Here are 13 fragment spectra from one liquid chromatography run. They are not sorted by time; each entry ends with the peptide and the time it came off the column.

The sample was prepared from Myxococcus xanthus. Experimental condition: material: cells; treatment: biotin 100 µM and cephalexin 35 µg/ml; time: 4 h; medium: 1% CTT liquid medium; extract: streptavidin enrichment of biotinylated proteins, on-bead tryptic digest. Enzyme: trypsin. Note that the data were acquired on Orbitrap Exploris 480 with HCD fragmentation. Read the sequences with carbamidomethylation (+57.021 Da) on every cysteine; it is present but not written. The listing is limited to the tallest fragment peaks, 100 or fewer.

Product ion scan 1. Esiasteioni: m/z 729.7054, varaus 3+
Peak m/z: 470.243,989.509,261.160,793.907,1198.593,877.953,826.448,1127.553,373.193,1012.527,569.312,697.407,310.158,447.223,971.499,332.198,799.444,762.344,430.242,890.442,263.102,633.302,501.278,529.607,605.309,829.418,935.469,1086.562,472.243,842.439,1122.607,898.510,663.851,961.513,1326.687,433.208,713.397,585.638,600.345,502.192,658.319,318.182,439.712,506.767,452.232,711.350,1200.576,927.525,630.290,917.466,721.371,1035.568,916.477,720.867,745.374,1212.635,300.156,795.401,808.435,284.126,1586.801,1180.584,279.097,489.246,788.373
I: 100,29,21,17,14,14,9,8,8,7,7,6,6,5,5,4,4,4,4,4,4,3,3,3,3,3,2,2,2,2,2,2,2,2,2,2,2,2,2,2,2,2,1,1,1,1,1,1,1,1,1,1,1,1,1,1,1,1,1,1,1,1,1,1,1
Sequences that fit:
1) GLFDPAPYGFSHVAQVAPGTR	99%
Assigned peaks: 793.907 is y15^2, 877.953 is y17^2, 799.444 is y8, 430.242 is y4, 501.278 is y5, 829.418 is y16^2, 935.469 is y18^2, 1122.607 is y11, 898.510 is y9, 663.851 is y13^2, 1326.687 is y13, 433.208 is b4, 600.345 is y6, 318.182 is b3, 1035.568 is y10, 745.374 is y14^2, 1586.801 is y15
tR = 29.1 min

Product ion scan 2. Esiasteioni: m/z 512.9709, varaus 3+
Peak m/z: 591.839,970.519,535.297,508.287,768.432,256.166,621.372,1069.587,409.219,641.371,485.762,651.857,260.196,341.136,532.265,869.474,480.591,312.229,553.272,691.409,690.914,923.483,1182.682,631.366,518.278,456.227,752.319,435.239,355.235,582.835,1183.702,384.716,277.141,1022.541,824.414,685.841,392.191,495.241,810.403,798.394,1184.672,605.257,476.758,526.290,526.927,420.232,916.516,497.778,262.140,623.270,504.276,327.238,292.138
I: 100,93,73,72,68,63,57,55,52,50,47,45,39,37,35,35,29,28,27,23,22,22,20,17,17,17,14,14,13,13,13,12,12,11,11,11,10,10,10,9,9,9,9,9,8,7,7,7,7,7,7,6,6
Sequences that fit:
1) GVVVLVTTHLEELK	99%
Assigned peaks: 591.839 is y10^2, 970.519 is y8, 535.297 is y9^2, 768.432 is y6, 256.166 is b3, 1069.587 is y9, 641.371 is y11^2, 485.762 is y8^2, 260.196 is y2, 869.474 is y7, 312.229 is internal-VVL, 691.409 is y12^2 isotope, 690.914 is y12^2, 1182.682 is y10, 631.366 is y5, 518.278 is y4, 435.239 is y7^2, 355.235 is b4, 582.835 is y10-H2O^2, 384.716 is y6^2, 476.758 is y8-H2O^2, 526.290 is y9-H2O^2, 327.238 is a4
tR = 33.3 min

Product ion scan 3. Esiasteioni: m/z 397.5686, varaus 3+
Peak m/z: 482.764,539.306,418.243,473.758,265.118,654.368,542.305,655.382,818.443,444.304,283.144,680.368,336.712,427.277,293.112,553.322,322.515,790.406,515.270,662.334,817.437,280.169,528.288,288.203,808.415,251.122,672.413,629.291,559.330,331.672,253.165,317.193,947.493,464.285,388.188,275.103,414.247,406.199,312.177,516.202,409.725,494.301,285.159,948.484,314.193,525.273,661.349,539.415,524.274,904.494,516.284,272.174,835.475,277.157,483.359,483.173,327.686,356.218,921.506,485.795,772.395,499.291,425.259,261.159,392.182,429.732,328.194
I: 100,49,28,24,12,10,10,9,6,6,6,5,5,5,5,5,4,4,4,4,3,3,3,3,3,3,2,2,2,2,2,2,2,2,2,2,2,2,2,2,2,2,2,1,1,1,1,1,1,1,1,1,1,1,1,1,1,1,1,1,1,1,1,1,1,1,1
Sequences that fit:
1) LIEYLDLRR	99%
Assigned peaks: 482.764 is y7^2, 539.306 is y8^2, 418.243 is y6^2, 473.758 is y7-H2O^2, 265.118 is internal-EY-CO, 542.305 is y4-NH3, 655.382 is y5-NH3, 444.304 is y3, 336.712 is y5^2, 427.277 is y3-NH3, 293.112 is internal-EY, 280.169 is y4^2, 672.413 is y5, 559.330 is y4, 947.493 is y7-NH3, 388.188 is internal-IEY-H2O, 275.103 is internal-EY-H2O, 406.199 is internal-IEY, 409.725 is y6-NH3^2, 314.193 is y2-NH3, 835.475 is y6, 277.157 is internal-YL, 356.218 is b3, 392.182 is internal-YLD, 328.194 is y5-NH3^2
tR = 23.0 min

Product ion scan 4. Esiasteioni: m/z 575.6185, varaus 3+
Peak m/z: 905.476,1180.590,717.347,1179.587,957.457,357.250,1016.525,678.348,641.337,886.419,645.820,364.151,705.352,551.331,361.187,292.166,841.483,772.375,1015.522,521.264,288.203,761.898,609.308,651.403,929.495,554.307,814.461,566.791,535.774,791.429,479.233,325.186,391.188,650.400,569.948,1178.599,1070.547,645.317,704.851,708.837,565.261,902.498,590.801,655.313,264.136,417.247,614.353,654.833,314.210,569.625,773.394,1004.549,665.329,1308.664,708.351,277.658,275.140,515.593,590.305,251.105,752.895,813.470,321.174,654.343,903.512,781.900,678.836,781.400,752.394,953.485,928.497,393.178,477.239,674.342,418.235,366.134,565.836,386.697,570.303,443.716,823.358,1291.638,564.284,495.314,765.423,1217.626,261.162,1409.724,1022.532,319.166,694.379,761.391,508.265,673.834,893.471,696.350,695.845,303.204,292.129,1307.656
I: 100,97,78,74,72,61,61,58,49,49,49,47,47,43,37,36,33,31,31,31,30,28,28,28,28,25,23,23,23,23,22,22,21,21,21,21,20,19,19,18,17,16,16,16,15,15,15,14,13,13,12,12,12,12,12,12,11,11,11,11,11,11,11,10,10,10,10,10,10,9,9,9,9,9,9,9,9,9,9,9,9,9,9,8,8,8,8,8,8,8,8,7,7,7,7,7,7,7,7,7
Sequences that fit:
1) YKSEFLANMSHELR	99%
Assigned peaks: 717.347 is y12^2, 957.457 is y8, 641.337 is y5, 886.419 is y7, 364.151 is internal-SEF, 361.187 is b3-H2O, 292.166 is b2, 772.375 is y6, 521.264 is y13^3, 288.203 is y2, 609.308 is y10^2, 554.307 is y4, 535.774 is y9^2, 479.233 is y8^2, 569.948 is p-NH3^3, 1070.547 is y9, 708.837 is y12-NH3^2, 655.313 is b5, 417.247 is y3, 569.625 is p-H2O^3, 665.329 is y11-NH3^2, 708.351 is y12-H2O^2, 277.658 is y4^2, 275.140 is b2-NH3, 321.174 is y5^2, 781.900 is y13^2 isotope, 781.400 is y13^2, 953.485 is b8, 477.239 is b8^2, 674.342 is y11^2 isotope, 386.697 is y6^2, 443.716 is y7^2, 1217.626 is y10, 673.834 is y11^2
Probably mixed in: SLITQYSDYVGHPIK/3 at m/z 574.30, with 314.210 is b3, 357.250 is y3, 551.331 is y5, 650.400 is y6, 813.470 is y7, 928.497 is y8, 1015.522 is y9
tR = 25.6 min

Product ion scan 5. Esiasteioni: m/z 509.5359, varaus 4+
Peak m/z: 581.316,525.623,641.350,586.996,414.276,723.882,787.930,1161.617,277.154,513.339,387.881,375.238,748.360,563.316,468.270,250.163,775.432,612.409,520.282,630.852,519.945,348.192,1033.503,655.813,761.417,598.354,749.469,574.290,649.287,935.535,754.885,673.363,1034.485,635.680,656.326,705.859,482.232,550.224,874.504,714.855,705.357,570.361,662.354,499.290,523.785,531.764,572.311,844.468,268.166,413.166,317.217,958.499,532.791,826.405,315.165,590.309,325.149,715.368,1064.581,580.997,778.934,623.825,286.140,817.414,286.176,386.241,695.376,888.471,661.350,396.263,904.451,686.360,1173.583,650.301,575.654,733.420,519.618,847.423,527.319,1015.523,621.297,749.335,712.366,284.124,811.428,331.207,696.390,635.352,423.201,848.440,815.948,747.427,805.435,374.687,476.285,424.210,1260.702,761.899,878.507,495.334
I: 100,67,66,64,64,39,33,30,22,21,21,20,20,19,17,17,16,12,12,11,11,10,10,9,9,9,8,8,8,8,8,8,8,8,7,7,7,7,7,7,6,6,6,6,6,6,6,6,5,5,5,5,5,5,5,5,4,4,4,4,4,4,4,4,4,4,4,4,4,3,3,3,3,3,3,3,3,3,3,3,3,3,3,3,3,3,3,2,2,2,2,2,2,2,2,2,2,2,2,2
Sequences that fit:
1) LYAIKGEVPEGEHVVPLGK	99%
Assigned peaks: 581.316 is y11^2, 525.623 is y15^3, 641.350 is y18^3, 586.996 is y17^3, 414.276 is y4, 723.882 is y14^2, 787.930 is y15^2, 1161.617 is y11, 277.154 is b2, 513.339 is y5, 387.881 is y11^3, 375.238 is y7^2, 563.316 is y16^3, 468.270 is y9^2, 775.432 is b7, 612.409 is y6, 630.852 is y12^2, 348.192 is b3, 749.469 is y7, 935.535 is y9, 550.224 is internal-PEGEH, 874.504 is b8, 523.785 is y10-H2O^2, 572.311 is y11-H2O^2, 844.468 is y16^2, 268.166 is internal-PLG, 413.166 is internal-PEGE, 317.217 is y3, 532.791 is y10^2, 315.165 is internal-KGE, 715.368 is y14-NH3^2, 1064.581 is y10, 778.934 is y15-H2O^2, 286.140 is internal-GEV, 695.376 is y13^2, 396.263 is y4-H2O, 686.360 is y13-H2O^2, 712.366 is b13^2, 284.124 is internal-PEG, 811.428 is b15^2, 423.201 is internal-GEHV, 476.285 is internal-YAIK, 1260.702 is y12, 761.899 is b14^2, 878.507 is y8
tR = 22.2 min

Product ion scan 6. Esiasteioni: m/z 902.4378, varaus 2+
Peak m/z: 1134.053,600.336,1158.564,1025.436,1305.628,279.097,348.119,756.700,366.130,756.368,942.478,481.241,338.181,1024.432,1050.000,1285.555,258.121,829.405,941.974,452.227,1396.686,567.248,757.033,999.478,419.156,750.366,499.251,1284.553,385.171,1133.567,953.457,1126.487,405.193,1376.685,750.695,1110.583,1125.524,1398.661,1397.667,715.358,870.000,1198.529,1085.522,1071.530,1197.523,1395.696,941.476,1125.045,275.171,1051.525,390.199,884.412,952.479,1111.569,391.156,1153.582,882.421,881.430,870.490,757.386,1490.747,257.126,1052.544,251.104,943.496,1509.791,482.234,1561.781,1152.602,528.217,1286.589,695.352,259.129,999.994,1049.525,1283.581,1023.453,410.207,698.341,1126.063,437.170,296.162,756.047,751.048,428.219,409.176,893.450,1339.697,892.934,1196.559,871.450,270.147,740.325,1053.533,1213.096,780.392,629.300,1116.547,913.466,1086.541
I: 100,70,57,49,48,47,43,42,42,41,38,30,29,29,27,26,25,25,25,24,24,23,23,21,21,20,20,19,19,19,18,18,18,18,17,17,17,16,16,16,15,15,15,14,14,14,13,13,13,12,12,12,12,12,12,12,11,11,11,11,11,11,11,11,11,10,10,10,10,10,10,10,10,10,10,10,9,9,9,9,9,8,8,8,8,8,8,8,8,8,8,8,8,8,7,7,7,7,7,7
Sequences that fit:
1) EIANAFSELNDPLDQK	99%
Assigned peaks: 600.336 is y5, 1158.564 is y10, 1305.628 is y11, 481.241 is b5-H2O, 829.405 is y7, 1396.686 is b13-H2O, 499.251 is b5, 1398.661 is b13-NH3 isotope, 1397.667 is b13-NH3, 715.358 is y6, 1071.530 is y9, 275.171 is y2, 390.199 is y3, 257.126 is internal-ANA, 1283.581 is b12-H2O, 410.207 is b4-H2O, 698.341 is y6-NH3, 296.162 is b3-H2O, 428.219 is b4
tR = 27.7 min

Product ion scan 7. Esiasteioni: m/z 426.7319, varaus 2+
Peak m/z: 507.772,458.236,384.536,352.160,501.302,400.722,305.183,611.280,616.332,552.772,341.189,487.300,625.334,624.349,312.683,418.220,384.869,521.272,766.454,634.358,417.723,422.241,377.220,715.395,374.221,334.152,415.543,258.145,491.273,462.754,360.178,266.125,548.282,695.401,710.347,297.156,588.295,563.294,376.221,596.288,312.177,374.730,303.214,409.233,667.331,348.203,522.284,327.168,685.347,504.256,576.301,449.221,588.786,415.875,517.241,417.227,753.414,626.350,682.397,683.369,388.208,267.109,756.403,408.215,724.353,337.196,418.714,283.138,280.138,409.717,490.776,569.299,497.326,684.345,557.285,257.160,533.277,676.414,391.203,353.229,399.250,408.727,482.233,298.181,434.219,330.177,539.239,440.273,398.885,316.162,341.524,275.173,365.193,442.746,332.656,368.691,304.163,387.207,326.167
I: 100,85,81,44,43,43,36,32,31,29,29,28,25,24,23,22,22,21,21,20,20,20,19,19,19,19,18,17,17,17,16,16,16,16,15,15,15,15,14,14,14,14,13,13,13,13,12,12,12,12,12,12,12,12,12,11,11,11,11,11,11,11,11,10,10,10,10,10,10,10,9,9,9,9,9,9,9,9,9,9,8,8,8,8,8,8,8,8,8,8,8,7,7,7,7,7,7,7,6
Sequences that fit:
1) HVDPVTGK	99%
Assigned peaks: 352.160 is b3, 501.302 is y5, 305.183 is y3, 616.332 is y6, 418.220 is p-NH3^2, 417.723 is p-H2O^2, 715.395 is y7, 334.152 is b3-H2O, 548.282 is b5, 449.221 is b4, 316.162 is b6-H2O^2
tR = 9.1 min

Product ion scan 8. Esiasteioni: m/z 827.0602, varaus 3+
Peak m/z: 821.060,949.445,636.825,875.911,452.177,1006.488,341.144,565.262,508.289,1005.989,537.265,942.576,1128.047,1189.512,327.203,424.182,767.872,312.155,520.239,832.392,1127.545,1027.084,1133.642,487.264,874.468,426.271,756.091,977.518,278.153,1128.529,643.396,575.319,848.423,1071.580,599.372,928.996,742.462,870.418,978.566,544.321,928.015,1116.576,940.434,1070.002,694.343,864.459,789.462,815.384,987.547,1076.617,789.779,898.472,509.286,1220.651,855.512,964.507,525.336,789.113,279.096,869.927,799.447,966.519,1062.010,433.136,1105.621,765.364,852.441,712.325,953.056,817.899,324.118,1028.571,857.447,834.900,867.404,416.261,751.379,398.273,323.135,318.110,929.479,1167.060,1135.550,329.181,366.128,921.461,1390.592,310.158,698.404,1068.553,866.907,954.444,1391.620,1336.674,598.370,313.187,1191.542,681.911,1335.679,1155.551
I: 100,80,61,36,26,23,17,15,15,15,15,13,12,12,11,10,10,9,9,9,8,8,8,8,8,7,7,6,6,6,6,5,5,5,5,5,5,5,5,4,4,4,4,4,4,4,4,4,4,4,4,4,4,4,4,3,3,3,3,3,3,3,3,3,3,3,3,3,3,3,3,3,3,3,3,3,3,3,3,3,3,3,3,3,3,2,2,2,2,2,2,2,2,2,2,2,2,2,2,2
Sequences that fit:
1) QPDQIFSEFDGPRNPQDYLGR	99%
Assigned peaks: 821.060 is p-H2O^3, 949.445 is y16^2, 636.825 is y11^2, 875.911 is y15^2, 452.177 is b4-NH3, 1006.488 is y17^2 isotope, 341.144 is b3, 565.262 is b5-NH3, 508.289 is y4, 1005.989 is y17^2, 1128.047 is y19^2 isotope, 1189.512 is b10-H2O, 767.872 is y13^2, 312.155 is y5^2, 520.239 is internal-QDYL, 832.392 is y14^2, 1127.545 is y19^2, 848.423 is y7, 940.434 is y16-H2O^2, 1070.002 is y18^2, 694.343 is y12^2, 279.096 is internal-DY, 712.325 is b6-NH3, 324.118 is b3-NH3, 867.404 is y15-NH3^2, 751.379 is y6, 323.135 is b3-H2O, 1167.060 is y20-H2O^2, 866.907 is y15-H2O^2
tR = 28.4 min

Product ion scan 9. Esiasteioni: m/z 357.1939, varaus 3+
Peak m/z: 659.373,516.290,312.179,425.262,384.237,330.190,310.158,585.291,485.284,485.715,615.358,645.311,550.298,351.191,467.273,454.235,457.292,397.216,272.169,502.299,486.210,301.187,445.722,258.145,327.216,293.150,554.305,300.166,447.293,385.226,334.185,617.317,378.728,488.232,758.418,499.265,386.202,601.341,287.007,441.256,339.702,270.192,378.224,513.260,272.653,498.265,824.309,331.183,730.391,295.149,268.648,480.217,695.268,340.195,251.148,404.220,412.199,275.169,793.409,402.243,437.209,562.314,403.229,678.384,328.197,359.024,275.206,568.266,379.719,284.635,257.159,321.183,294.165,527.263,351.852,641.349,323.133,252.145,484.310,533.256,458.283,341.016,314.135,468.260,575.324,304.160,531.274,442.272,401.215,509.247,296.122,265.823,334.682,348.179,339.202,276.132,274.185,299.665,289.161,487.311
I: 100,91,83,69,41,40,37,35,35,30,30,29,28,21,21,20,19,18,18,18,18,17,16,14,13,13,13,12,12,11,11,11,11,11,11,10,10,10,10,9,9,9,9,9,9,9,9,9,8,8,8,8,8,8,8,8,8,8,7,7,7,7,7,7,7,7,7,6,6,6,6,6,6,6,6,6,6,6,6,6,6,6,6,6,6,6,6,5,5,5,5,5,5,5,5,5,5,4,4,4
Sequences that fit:
1) RLGGTCLHR	99%
Assigned peaks: 312.179 is y2, 425.262 is y3, 384.237 is b4, 585.291 is y4, 485.284 is b5, 645.311 is b6, 351.191 is p-H2O^3, 467.273 is b5-H2O, 327.216 is b3, 293.150 is y4^2, 617.317 is a6, 270.192 is b2, 295.149 is y2-NH3, 568.266 is y4-NH3, 284.635 is y4-NH3^2, 294.165 is y2-H2O, 468.260 is b5-NH3
tR = 10.5 min

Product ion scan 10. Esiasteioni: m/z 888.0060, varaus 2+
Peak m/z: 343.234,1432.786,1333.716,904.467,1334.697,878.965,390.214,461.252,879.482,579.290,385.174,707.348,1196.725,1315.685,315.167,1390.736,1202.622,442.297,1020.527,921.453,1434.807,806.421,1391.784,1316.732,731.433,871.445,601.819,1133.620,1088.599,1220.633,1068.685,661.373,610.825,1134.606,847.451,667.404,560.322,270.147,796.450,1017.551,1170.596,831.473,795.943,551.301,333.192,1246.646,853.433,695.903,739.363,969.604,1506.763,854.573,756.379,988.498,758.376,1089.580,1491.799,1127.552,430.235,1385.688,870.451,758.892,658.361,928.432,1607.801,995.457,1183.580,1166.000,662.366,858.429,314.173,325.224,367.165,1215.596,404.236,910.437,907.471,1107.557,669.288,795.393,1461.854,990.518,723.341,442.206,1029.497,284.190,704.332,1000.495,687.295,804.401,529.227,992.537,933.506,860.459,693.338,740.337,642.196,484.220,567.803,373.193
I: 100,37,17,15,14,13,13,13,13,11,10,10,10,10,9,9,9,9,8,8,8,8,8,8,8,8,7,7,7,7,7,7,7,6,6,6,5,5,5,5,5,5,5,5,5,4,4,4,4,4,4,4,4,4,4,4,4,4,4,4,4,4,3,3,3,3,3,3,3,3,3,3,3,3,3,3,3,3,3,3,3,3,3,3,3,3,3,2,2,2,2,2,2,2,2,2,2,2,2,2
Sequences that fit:
1) LAEAGHQVDVLSLVPVK	99%
Assigned peaks: 343.234 is y3, 1432.786 is b14, 1333.716 is b13, 879.482 is p-NH3^2, 579.290 is b6, 707.348 is b7, 1196.725 is y11, 1315.685 is b13-H2O, 1202.622 is b12-H2O, 442.297 is y4, 1020.527 is b10, 921.453 is b9, 806.421 is b8, 1316.732 is y12-NH3, 731.433 is y14^2, 601.819 is b12-H2O^2, 1220.633 is b12, 1068.685 is y10, 610.825 is b12^2, 667.404 is y12^2, 796.450 is y15^2 isotope, 831.473 is y16^2, 795.943 is y15^2, 695.903 is y13^2, 969.604 is y9, 854.573 is y8, 658.361 is b13-H2O^2, 314.173 is b3, 325.224 is y3-H2O, 1461.854 is y14
tR = 29.4 min

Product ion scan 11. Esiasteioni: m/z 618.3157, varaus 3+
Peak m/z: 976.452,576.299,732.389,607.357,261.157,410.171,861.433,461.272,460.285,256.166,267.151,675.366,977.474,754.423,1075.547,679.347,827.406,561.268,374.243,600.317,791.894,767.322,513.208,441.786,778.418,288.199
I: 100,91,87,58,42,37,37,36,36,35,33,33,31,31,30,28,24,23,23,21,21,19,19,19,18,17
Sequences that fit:
1) GVVFFDLVDEGVDSLNK	99%
Assigned peaks: 976.452 is y9, 576.299 is y5, 732.389 is y7, 261.157 is y2, 410.171 is internal-FFD, 861.433 is y8, 461.272 is y4, 256.166 is b3, 675.366 is y6, 1075.547 is y10, 374.243 is y3, 778.418 is b7
tR = 39.5 min

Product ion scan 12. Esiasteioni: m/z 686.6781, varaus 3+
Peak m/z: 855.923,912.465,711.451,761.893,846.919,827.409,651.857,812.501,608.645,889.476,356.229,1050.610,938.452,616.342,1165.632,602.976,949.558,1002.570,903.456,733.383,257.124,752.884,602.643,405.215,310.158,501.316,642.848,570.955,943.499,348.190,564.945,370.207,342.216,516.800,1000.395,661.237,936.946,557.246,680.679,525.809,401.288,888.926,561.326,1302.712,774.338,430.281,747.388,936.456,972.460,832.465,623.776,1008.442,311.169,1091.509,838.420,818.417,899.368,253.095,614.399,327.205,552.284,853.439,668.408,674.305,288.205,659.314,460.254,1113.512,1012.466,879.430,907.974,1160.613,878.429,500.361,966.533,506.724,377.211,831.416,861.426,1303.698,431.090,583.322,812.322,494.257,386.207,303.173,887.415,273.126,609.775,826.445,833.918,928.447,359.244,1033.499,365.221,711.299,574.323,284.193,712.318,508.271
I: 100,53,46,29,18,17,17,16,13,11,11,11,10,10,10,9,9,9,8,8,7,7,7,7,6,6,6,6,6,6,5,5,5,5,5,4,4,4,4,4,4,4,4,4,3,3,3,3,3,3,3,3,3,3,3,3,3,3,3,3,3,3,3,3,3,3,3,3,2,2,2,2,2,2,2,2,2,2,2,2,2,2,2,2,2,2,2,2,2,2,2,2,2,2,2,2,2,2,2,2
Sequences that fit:
1) SFIGMGYHDTHTPNVILR	99%
Assigned peaks: 855.923 is y15^2, 912.465 is y16^2, 711.451 is y6, 761.893 is y13^2, 846.919 is y15-H2O^2, 827.409 is y14^2, 651.857 is y11^2, 812.501 is y7, 608.645 is y16^3, 356.229 is y6^2, 1050.610 is y9, 1165.632 is y10, 949.558 is y8, 903.456 is y16-H2O^2, 733.383 is y12^2, 752.884 is y13-H2O^2, 405.215 is b4, 642.848 is y11-H2O^2, 570.955 is y15^3, 348.190 is b3, 516.800 is y9-H2O^2, 680.679 is p-H2O^3, 525.809 is y9^2, 401.288 is y3, 1302.712 is y11, 623.776 is b11^2, 1008.442 is b9, 818.417 is y14-H2O^2, 253.095 is internal-HD, 614.399 is y5, 327.205 is internal-NVI, 674.305 is b12^2, 288.205 is y2, 500.361 is y4, 583.322 is y10^2, 574.323 is y10-H2O^2
tR = 25.4 min

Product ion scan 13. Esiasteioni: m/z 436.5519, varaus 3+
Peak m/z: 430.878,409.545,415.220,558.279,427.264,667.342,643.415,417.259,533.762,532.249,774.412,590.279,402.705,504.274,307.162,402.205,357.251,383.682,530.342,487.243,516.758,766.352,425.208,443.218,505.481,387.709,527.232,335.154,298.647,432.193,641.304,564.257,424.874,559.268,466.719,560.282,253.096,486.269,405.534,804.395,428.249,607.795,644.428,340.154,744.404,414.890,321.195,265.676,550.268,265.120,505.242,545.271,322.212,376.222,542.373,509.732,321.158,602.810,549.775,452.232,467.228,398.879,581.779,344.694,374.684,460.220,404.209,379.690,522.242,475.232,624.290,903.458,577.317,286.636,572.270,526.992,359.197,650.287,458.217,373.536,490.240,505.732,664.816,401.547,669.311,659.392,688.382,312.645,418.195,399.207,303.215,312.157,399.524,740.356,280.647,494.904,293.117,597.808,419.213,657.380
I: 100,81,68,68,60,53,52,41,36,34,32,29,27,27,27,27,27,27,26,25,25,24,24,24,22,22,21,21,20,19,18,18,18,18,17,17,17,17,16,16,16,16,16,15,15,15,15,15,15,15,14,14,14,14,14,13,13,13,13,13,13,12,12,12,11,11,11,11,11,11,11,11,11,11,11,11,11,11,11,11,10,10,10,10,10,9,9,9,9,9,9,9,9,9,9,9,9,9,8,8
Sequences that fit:
1) KM(ox)LDHYQQTK	99%
Assigned peaks: 430.878 is p-NH3^3, 415.220 is p-CH4SO^3, 558.279 is y9-CH4SO^2, 667.342 is y5, 590.279 is y9^2, 402.705 is y6^2, 504.274 is y4, 487.243 is y4-NH3, 516.758 is y8^2, 641.304 is b5, 466.719 is b7^2, 486.269 is y4-H2O, 804.395 is y6, 376.222 is y3, 321.158 is b5^2, 460.220 is y7^2, 522.242 is b8-NH3^2, 624.290 is b5-NH3, 572.270 is b9-H2O^2, 359.197 is y3-NH3, 312.645 is b5-NH3^2, 312.157 is b5-H2O^2
tR = 8.2 min